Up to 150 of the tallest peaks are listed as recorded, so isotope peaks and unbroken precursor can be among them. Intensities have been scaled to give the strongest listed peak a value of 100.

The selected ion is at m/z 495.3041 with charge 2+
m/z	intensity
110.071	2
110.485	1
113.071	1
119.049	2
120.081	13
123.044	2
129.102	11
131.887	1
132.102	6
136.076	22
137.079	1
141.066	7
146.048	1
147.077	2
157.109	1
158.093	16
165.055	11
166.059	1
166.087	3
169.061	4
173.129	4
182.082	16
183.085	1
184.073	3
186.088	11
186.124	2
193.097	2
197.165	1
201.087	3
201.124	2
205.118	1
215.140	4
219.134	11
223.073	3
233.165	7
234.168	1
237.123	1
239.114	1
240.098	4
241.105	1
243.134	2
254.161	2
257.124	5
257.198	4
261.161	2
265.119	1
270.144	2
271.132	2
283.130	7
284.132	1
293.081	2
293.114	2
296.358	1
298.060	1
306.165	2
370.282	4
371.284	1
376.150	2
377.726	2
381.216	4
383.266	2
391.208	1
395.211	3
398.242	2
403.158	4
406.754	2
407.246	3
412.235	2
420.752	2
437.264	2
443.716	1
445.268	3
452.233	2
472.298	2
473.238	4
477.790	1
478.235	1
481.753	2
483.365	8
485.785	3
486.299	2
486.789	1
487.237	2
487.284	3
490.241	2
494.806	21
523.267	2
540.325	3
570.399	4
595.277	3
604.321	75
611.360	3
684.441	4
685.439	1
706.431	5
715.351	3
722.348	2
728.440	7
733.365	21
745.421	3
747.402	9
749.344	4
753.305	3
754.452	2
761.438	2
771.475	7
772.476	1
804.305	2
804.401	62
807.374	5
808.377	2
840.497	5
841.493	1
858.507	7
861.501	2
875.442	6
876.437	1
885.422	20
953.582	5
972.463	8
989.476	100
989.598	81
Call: KKILSNSSL (0.90)
Mods: none
Theoretical neutral mass: 988.5917 Da
Precursor mass error: +2.0 ppm
Matched intensity: 20%
Backbone bonds with an ion: 8 of 8
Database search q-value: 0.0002
Protein match: Zinc finger BED domain-containing protein 5 (ZBED5, Q49AG3)
Residues: 136-144
Stretches of unproven order: none
Ion assignments:
132.102,y1
201.124,y2-H2O
219.134,y2
257.198,b2
306.165,y3
370.282,b3
371.284,b3 iso1
377.726,b7-NH3²⁺
420.752,b8-H2O²⁺
483.365,b4
486.299,parent-H2O²⁺
570.399,b5
684.441,b6
685.439,b6 iso1
754.452,b7-NH3
771.475,b7
772.476,b7 iso1
840.497,b8-H2O
858.507,b8
861.501,y8
989.598,parent

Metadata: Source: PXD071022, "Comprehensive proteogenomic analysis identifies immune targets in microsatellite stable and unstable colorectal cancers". Organism of origin: Homo sapiens. Conditions of this sample: material: primary tumor tissue (colon); clinical group: colorectal adenocarcinoma; extract: HLA class I peptides (W6/32 immunoprecipitation). The analysis was done without digesting the sample with a protease. Instrument for these spectra: Orbitrap Ascend.